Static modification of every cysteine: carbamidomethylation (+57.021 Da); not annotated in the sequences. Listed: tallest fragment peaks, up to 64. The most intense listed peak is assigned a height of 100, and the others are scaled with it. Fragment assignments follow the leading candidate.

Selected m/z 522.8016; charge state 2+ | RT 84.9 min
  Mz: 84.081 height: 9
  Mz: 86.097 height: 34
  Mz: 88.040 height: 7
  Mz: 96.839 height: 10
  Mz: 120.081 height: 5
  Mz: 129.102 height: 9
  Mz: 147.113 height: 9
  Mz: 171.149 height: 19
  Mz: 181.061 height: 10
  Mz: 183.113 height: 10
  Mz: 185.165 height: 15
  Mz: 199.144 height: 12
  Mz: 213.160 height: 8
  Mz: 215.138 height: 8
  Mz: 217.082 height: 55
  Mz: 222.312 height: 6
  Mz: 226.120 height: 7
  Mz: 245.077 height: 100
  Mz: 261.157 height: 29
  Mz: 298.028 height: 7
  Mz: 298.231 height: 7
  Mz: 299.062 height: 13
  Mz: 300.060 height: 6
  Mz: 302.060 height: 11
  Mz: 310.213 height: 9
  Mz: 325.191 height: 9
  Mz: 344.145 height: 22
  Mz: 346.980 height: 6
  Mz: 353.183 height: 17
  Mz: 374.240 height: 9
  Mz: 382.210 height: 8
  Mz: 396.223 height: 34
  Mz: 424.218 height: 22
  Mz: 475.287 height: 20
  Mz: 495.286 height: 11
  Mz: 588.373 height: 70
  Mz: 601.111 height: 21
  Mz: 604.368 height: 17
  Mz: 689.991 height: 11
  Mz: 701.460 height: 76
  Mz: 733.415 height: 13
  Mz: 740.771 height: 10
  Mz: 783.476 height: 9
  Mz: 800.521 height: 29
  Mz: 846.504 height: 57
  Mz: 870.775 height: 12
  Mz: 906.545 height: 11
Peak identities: 84.081 [imm K-NH3], 86.097 [imm L/I], 88.040 [a(1)], 129.102 [y(1)-H2O], 147.113 [y(1)], 185.165 [VI-CO internal], 213.160 [VI internal], 215.138 [LT internal], 217.082 [a(2)], 245.077 [b(2)], 261.157 [y(2)], 344.145 [b(3)], 374.240 [y(3)], 475.287 [y(4)], 588.373 [y(5)], 701.460 [y(6)], 800.521 [y(7)]
Leading candidate: DEVILTLNK
Estimated probability: 0.99
Modifications: none | Error: +2.3 ppm | Intensity explained: 56% | Bond coverage: 7 of 8 | Measured neutral mass: 1043.589 Da | Order taken from the database: D1-E2

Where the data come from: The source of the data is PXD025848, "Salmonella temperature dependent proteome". The sample was taken from Salmonella enterica subsp. enterica serovar Typhimurium str. 14028S. Conditions of this sample: strain: 14028s (NCTC 12023); genotype: wild type; material: whole cell lysate; treatment: growth temperature 20 °C; medium: LB medium. enzyme=trypsin. Instrument: Q Exactive.